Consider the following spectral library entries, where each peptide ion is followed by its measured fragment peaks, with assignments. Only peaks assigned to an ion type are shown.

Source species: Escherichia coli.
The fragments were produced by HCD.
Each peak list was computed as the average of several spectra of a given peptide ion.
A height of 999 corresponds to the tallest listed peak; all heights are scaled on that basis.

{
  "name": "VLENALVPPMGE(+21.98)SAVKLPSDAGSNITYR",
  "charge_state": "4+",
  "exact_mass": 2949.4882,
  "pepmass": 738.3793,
  "peaks": [
  {"mz": 213.162, "intensity": 414, "assignment": "b2"},
  {"mz": 215.143, "intensity": 80, "assignment": "int. IT"},
  {"mz": 243.136, "intensity": 77, "assignment": "int. LE"},
  {"mz": 297.122, "intensity": 93, "assignment": "int. ENA-H2O"},
  {"mz": 299.174, "intensity": 313, "assignment": "int. NAL"},
  {"mz": 315.132, "intensity": 265, "assignment": "int. ENA"},
  {"mz": 342.207, "intensity": 89, "assignment": "b3"},
  {"mz": 357.178, "intensity": 94, "assignment": "int. LEN"},
  {"mz": 398.243, "intensity": 144, "assignment": "int. NALV"},
  {"mz": 439.233, "intensity": 212, "assignment": "y3"},
  {"mz": 510.258, "intensity": 239, "assignment": "b5-NH3"},
  {"mz": 527.286, "intensity": 335, "assignment": "b5"},
  {"mz": 552.321, "intensity": 92, "assignment": "y4"},
  {"mz": 590.789, "intensity": 258, "assignment": "y11^2+"},
  {"mz": 623.343, "intensity": 158, "assignment": "b6-NH3"},
  {"mz": 647.332, "intensity": 90, "assignment": "y12^2+"},
  {"mz": 648.348, "intensity": 100, "assignment": "y5-H2O"},
  {"mz": 705.682, "intensity": 369, "assignment": "y20^3+"},
  {"mz": 722.411, "intensity": 114, "assignment": "b7-NH3"},
  {"mz": 753.392, "intensity": 86, "assignment": "y6"},
  {"mz": 771.058, "intensity": 102, "assignment": "y22^3+"},
  {"mz": 771.395, "intensity": 179, "assignment": "y22^3+ isotope"},
  {"mz": 810.416, "intensity": 296, "assignment": "y7"},
  {"mz": 881.455, "intensity": 389, "assignment": "y8"},
  {"mz": 943.975, "intensity": 174, "assignment": "y18^2+"},
  {"mz": 996.489, "intensity": 130, "assignment": "y9"},
  {"mz": 1009.490, "intensity": 160, "assignment": "y19^2+"},
  {"mz": 1046.573, "intensity": 237, "assignment": "b10-H2O"},
  {"mz": 1047.559, "intensity": 207, "assignment": "b10-NH3"},
  {"mz": 1058.021, "intensity": 597, "assignment": "y20^2+"},
  {"mz": 1083.520, "intensity": 160, "assignment": "y10"},
  {"mz": 1097.552, "intensity": 114, "assignment": "y21-H2O^2+"},
  {"mz": 1106.549, "intensity": 999, "assignment": "y21^2+"},
  {"mz": 1156.088, "intensity": 93, "assignment": "y22^2+"},
  {"mz": 1180.569, "intensity": 984, "assignment": "y11"},
  {"mz": 1293.657, "intensity": 153, "assignment": "y12"}
]
}
Estimated probability: 99%

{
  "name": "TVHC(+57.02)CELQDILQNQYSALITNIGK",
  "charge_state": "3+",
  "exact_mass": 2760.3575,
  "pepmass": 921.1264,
  "peaks": [
  {"mz": 201.125, "intensity": 133, "assignment": "b2"},
  {"mz": 204.136, "intensity": 335, "assignment": "y2"},
  {"mz": 272.163, "intensity": 58, "assignment": "int. SAL"},
  {"mz": 317.221, "intensity": 168, "assignment": "y3"},
  {"mz": 338.184, "intensity": 121, "assignment": "b3"},
  {"mz": 356.196, "intensity": 66, "assignment": "int. LQN"},
  {"mz": 371.171, "intensity": 82, "assignment": "int. QNQ"},
  {"mz": 406.175, "intensity": 63, "assignment": "int. NQY"},
  {"mz": 414.238, "intensity": 57, "assignment": "y4-NH3"},
  {"mz": 431.266, "intensity": 206, "assignment": "y4"},
  {"mz": 484.257, "intensity": 60, "assignment": "int. LQNQ"},
  {"mz": 515.291, "intensity": 70, "assignment": "y5-NH3"},
  {"mz": 532.313, "intensity": 649, "assignment": "y5"},
  {"mz": 645.398, "intensity": 534, "assignment": "y6"},
  {"mz": 716.383, "intensity": 60, "assignment": "y13-H2O^2+"},
  {"mz": 758.485, "intensity": 343, "assignment": "y7"},
  {"mz": 829.521, "intensity": 315, "assignment": "y8"},
  {"mz": 916.553, "intensity": 999, "assignment": "y9"},
  {"mz": 1062.589, "intensity": 62, "assignment": "y10-NH3"},
  {"mz": 1079.619, "intensity": 710, "assignment": "y10"},
  {"mz": 1190.660, "intensity": 96, "assignment": "y11-NH3"},
  {"mz": 1207.677, "intensity": 170, "assignment": "y11"},
  {"mz": 1304.696, "intensity": 105, "assignment": "y12-NH3"},
  {"mz": 1321.723, "intensity": 362, "assignment": "y12"},
  {"mz": 1432.748, "intensity": 111, "assignment": "y13-NH3"},
  {"mz": 1449.794, "intensity": 109, "assignment": "y13"}
]
}
Estimated probability: 99%